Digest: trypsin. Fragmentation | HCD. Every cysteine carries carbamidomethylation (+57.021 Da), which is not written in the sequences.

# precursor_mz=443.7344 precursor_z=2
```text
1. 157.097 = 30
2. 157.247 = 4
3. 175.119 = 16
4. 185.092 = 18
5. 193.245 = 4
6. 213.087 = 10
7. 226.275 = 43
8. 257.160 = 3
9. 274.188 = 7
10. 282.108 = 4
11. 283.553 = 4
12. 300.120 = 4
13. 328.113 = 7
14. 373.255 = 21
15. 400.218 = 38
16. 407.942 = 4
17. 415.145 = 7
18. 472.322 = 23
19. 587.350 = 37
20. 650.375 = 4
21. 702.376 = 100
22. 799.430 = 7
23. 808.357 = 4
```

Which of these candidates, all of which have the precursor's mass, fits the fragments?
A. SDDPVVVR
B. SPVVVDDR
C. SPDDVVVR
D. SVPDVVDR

SPDDVVVR, labeled C. Matched b and y ions: 7 for A, 5 for B, 11 for C and 3 for D.

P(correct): 99%
Matched peaks:
  157.097 a2
  175.119 y1
  185.092 b2
  213.087 internal PD
  257.160 y2-NH3
  274.188 y2
  282.108 b3-H2O
  300.120 b3
  328.113 internal PDD
  373.255 y3
  400.218 y7++
  415.145 b4
  472.322 y4
  587.350 y5
  702.376 y6
  799.430 y7